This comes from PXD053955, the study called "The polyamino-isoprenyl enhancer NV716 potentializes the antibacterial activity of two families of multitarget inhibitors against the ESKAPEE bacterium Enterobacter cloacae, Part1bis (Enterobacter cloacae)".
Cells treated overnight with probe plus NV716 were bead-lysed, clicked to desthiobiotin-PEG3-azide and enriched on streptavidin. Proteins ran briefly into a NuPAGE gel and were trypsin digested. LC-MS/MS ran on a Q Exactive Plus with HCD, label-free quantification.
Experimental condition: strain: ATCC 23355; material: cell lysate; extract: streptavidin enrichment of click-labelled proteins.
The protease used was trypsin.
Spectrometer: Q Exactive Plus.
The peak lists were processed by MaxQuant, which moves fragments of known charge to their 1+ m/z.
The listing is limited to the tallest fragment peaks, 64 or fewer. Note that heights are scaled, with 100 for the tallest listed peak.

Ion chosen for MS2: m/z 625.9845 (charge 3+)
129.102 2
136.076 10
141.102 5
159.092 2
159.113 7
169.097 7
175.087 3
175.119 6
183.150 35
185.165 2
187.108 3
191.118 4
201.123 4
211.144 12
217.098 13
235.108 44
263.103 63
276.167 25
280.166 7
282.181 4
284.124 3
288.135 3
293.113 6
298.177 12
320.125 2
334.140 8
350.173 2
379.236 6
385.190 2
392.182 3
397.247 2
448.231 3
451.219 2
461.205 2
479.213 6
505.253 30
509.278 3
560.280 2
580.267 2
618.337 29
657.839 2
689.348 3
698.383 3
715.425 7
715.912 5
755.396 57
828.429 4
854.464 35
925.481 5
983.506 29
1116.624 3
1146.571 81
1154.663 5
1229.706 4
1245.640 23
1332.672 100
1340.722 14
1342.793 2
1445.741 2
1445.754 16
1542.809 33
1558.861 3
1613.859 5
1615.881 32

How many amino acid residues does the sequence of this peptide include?
It contains 16 residues.

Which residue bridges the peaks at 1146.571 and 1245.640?
Observed difference: 99.069. Matching residue: valine (V). Residue mass: 99.068.

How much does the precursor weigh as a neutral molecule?
From (m/z − 1.00728) × 3 we get 1874.932 Da.

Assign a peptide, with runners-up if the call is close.
FDAPISVYEVHLGSWR
Probability: 99%

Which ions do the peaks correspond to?
1332.672 = y11 | 1146.571 = y9 | 263.103 = b2 | 755.396 = y6 | 235.108 = a2 | 854.464 = y7 | 183.150 = int. PI-CO | 1542.809 = y13 | 505.253 = y4 | 983.506 = y8 | 618.337 = y5 | 1245.640 = y10 | 1445.754 = y12 | 298.177 = int. PIS | 211.144 = int. PI | 136.076 = immonium Y | 334.140 = b3 | 280.166 = int. PIS-H2O | 169.097 = int. AP | 159.113 = int. SV-CO | 479.213 = int. SVYE | 293.113 = int. YE | 175.119 = y1 | 141.102 = int. AP-CO | 1613.859 = y14 | 201.123 = int. IS | 282.181 = int. API | 448.231 = y3 | 392.182 = int. VYE | 689.348 = int. PISVYE | 187.108 = int. SV | 284.124 = int. DAP | 159.092 = immonium W | 397.247 = int. PISV | 350.173 = int. SVY | 657.839 = y11-H2O 2+

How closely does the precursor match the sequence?
We calculate m/z 625.9845, so the error is +0.1 ppm.

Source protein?
1,4-alpha-glucan branching enzyme GlgB (glgB, A0A144KHJ5), residues 269 to 284; number of other genes with the same peptide: 1.